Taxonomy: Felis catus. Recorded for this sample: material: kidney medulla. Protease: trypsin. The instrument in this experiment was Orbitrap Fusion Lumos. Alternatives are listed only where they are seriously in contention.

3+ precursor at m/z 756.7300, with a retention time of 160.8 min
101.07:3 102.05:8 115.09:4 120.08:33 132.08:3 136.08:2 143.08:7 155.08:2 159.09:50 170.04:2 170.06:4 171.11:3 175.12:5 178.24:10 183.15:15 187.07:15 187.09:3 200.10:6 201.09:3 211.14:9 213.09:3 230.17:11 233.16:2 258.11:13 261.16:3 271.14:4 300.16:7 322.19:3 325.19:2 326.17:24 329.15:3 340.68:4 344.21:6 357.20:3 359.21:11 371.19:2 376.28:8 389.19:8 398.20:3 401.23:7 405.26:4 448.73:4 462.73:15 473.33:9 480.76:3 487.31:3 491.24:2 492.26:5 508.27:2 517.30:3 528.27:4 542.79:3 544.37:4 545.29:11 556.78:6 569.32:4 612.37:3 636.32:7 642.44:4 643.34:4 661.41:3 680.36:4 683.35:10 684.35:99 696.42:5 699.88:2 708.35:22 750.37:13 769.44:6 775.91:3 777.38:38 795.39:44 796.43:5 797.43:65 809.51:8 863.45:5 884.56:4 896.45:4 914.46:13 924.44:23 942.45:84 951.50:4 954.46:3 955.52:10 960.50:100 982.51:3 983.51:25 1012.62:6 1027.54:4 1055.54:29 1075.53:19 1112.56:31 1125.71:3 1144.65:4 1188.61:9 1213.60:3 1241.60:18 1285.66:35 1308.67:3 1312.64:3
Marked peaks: [(120.08, "F immonium"), (155.08, "internal-GP"), (159.09, "W immonium"), (175.12, "y1"), (183.15, "internal-PL-CO"), (187.07, "internal-AD"), (211.14, "internal-PL"), (213.09, "internal-DP"), (230.17, "whole tag"), (300.16, "internal-ADI"), (322.19, "y2"), (325.19, "internal-PLN"), (326.17, "internal-PLD"), (344.21, "b1"), (401.23, "b2"), (480.76, "y8²⁺"), (491.24, "y3-NH3"), (508.27, "y3"), (569.32, "b4"), (636.32, "y5"), (643.34, "y11²⁺"), (684.35, "b5"), (750.37, "y6"), (769.44, "a6"), (797.43, "b6"), (863.45, "y7"), (955.52, "a7"), (960.50, "y8"), (983.51, "b7"), (1075.53, "y9"), (1188.61, "y10"), (1285.66, "y11"), (1308.67, "b10")]
Leading candidate: [TMT6plex]-NGPADIWPLDPLNGAWFR
Confidence: 0.99
Molecular formula: C104[13C]4H155N26[15N]O27
Calculated monoisotopic mass: 2267.1690 Da
Share of listed intensity explained: 51%
Backbone bonds with an ion: 15 of 17
Protein match: N-acylethanolamine-hydrolyzing acid amidase (NAAA, A0ABI7X3X2)
Protein positions: 279-296
Organism: Felis catus
Stretches of unproven order: P3-A4, G14-A15